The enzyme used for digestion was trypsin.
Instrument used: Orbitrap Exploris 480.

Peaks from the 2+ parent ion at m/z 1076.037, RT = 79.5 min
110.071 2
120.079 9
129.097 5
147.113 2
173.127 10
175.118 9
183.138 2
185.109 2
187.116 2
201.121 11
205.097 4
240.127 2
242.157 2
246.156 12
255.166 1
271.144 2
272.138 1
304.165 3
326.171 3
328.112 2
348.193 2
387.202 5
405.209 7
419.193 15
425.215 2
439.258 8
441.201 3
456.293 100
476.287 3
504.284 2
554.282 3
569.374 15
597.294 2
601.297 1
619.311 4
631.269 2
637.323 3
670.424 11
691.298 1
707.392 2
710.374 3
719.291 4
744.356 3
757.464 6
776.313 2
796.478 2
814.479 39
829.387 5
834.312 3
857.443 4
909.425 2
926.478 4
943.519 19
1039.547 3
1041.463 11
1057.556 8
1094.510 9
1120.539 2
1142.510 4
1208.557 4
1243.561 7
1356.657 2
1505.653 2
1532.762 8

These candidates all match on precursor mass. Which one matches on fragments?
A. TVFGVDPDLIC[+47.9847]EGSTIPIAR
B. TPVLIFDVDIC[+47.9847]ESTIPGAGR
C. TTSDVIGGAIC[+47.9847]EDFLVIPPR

Option A. Number of matched b and y ions: 17 for A, 1 for B and 1 for C.

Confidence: 90%
Explained peaks: 120.079: F immonium; 173.127: a2; 175.118: y1; 201.121: b2; 205.097: int FG; 246.156: y2; 304.165: int VFG; 326.171: int PDL; 328.112: int DPD; 348.193: b3; 387.202: b4-H2O; 405.209: b4; 419.193: int FGVD; 439.258: y4-NH3; 441.201: int DPDL; 456.293: y4; 476.287: a5; 504.284: b5; 569.374: y5; 601.297: b6-H2O; 619.311: b6; 670.424: y6; 719.291: int PDLIC[+47.9847]E; 757.464: y7; 796.478: y8-H2O; 814.479: y8; 926.478: b9-H2O; 943.519: y9; 1039.547: b10-H2O; 1057.556: b10; 1094.510: y10; 1208.557: b11; 1532.762: y14